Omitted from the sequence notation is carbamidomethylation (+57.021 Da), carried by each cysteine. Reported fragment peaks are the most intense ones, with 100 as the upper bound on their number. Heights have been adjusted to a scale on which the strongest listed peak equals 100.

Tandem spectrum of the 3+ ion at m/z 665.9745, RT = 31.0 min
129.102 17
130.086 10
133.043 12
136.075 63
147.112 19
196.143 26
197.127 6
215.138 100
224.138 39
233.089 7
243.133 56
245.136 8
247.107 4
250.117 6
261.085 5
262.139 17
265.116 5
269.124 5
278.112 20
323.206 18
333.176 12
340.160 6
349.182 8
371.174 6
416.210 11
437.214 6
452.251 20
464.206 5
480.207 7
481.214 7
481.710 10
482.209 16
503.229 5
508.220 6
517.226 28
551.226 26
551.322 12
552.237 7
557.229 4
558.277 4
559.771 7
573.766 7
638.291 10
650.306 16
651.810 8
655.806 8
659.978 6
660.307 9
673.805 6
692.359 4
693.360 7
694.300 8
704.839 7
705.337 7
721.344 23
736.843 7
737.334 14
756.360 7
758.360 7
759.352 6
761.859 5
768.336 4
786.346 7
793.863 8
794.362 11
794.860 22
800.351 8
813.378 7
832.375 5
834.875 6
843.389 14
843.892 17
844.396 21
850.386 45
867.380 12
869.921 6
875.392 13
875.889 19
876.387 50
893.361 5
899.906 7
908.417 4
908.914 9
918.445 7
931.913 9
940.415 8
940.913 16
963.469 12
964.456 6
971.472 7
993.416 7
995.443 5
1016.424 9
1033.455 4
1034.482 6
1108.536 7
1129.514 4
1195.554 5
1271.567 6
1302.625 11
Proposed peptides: {"CPIDAHPGNAIEAVSDSSR": "99%"}
Mods: only the fixed ones; Precursor error: -5.0 ppm; Explained intensity: 24%; Bond coverage: 12 of 18; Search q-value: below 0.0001; Source protein: NECAP PHear domain-containing protein (ncap-1, Q9N489); Taxon: Caenorhabditis elegans; Measured neutral mass: 1994.902 Da
Fragment matches:
m/z 133.043: a1
m/z 269.124: internal PGN
m/z 340.160: internal PGNA
m/z 349.182: y3
m/z 371.174: b3
m/z 437.214: internal IDAH
m/z 464.206: y4
m/z 481.710: b9++
m/z 508.220: b10-H2O++
m/z 517.226: b10++
m/z 557.229: b5
m/z 573.766: b11++
m/z 638.291: b12++
m/z 650.306: y6
m/z 651.810: y13++
m/z 659.978: p-H2O+++
m/z 660.307: p-NH3+++
m/z 673.805: b13++
m/z 694.300: b6
m/z 721.344: y7
m/z 758.360: b15-NH3++
m/z 813.378: y16++
m/z 832.375: y8-H2O
m/z 850.386: y8
m/z 869.921: y17++
m/z 918.445: y18++
m/z 963.469: y9
m/z 1016.424: b10-NH3
m/z 1033.455: b10
m/z 1129.514: b11-NH3
m/z 1302.625: y13

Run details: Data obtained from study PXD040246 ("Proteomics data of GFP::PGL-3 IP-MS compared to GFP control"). The sample was prepared from Caenorhabditis elegans. Recorded for this sample: material: embryos; treatment: heat stress (26 °C); extract: GFP-Trap immunoprecipitation. Enzymatic digestion was performed using trypsin. MS2 spectra: HCD, acquired on Orbitrap Exploris 480.